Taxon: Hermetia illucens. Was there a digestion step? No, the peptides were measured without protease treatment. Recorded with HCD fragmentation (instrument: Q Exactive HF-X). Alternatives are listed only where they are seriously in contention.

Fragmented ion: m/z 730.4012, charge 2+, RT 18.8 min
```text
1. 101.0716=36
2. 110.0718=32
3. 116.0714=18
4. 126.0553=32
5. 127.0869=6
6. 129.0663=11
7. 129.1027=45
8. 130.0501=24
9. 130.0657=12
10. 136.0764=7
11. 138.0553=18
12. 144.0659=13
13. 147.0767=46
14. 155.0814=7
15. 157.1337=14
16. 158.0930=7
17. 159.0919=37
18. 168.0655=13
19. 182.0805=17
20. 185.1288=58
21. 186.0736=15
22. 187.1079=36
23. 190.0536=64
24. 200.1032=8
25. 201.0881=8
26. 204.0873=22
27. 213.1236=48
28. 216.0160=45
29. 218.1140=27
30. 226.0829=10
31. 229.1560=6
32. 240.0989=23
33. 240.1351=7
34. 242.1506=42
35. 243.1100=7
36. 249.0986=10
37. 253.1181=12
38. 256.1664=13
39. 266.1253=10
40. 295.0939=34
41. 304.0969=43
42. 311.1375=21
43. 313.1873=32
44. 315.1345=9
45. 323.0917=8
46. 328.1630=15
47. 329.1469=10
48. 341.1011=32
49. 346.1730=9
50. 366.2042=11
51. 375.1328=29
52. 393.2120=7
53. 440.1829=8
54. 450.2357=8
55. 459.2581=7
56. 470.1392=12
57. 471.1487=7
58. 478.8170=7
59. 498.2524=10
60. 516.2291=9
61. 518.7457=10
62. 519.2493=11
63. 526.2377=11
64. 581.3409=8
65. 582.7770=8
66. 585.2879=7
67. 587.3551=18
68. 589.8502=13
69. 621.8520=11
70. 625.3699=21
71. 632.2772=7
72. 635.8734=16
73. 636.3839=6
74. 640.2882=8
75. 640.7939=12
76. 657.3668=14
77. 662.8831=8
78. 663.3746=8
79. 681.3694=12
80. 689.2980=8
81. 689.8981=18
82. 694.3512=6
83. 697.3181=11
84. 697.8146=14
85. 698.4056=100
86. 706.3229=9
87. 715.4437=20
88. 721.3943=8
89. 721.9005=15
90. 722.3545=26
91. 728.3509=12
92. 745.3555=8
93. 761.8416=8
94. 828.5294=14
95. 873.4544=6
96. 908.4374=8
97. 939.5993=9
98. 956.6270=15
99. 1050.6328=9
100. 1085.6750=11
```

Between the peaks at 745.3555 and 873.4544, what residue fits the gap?
The step is 128.0989; lysine (K) has residue mass 128.0950 and matches it.

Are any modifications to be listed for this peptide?
Yes, specifically acetylation on the N-terminus and oxidation on M1.

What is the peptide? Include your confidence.
1. (ac)-M(ox)NAEKLKKLQAQ (99%)

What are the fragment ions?
101.07: Imm-Q | 129.07: y1-H2O | 130.05: y1-NH3 | 147.08: y1 | 190.05: b1 | 200.10: y2-H2O | 201.09: y2-NH3 | 218.11: y2 | 240.10: b2-CH4SO | 304.10: b2 | 311.14: b3-CH4SO | 313.19: internal LQA | 328.16: y3-H2O | 329.15: y3-NH3 | 346.17: y3 | 375.13: b3 | 459.26: y4 | 478.82: y8++ | 587.36: y5 | 621.85: b10++ | 632.28: b5 | 635.87: y11++ | 657.37: b11++ | 698.41: prec-CH4SO++ | 715.44: y6 | 721.39: prec-H2O++ | 745.36: b6 | 828.53: y7 | 873.45: b7 | 939.60: y8-NH3 | 956.63: y8 | 1050.63: b9-CH4SO | 1085.68: y9

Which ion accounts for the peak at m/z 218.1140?
The peak at m/z 218.1140 comes from y2, that is, the last 2 residues (AQ), charge 1+.